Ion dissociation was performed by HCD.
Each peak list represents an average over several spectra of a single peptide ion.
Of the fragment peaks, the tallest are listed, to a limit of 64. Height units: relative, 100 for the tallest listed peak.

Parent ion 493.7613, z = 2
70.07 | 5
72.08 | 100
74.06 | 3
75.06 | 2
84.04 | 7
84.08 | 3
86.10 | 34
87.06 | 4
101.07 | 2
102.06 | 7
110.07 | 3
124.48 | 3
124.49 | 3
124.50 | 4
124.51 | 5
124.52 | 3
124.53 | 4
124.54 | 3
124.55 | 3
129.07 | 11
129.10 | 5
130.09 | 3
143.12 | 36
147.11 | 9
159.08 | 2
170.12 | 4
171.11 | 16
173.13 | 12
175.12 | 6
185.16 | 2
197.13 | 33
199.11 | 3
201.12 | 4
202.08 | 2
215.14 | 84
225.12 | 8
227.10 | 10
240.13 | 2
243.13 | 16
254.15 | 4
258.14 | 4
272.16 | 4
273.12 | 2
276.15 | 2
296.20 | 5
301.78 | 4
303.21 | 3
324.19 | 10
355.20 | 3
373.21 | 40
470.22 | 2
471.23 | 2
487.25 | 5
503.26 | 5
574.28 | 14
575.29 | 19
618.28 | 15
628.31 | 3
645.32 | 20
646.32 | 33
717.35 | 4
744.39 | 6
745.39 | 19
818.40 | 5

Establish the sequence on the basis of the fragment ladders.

A precursor at m/z 493.7613 with charge 2+ means a neutral mass of 985.508 Da.

y ions: C-terminus first, starting mass water plus a proton (19.018):
y1 147.11: +128.09 = K
y2 276.15: +129.04 = E
y3 373.21: +97.06 = P
y4 487.25: +114.04 = N
y5 574.28: +87.03 = S
y6 645.32: +71.04 = A
y7 744.39: +99.07 = V
From the last y ion to the intact peptide (MH+): 242.13 = a gap that fits E + L/I, or K + N (order open)

From these steps alone: {242.13}VASNPEK.

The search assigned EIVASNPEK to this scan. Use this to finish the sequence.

242.13 = EI (calculated 242.127)
Its calculated mass is 985.508 Da, and the precursor gives 985.508.

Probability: 0.99
Annotation:
70.07,imm. P
72.08,imm. V
84.04,imm. E-18
84.08,imm. K-17
86.10,imm. L/I
87.06,imm. N
102.06,a1
129.10,y1-18
130.09,y1-17
143.12,internal VA-28
147.11,y1
159.08,internal AS
171.11,internal VA
199.11,internal PE-28
202.08,internal SN
215.14,a2
225.12,b2-18
227.10,internal PE
243.13,b2
258.14,y2-18
273.12,internal ASN
276.15,y2
324.19,b3-18
355.20,y3-18
373.21,y3
470.22,y4-17
487.25,y4
574.28,y5
645.32,y6
744.39,y7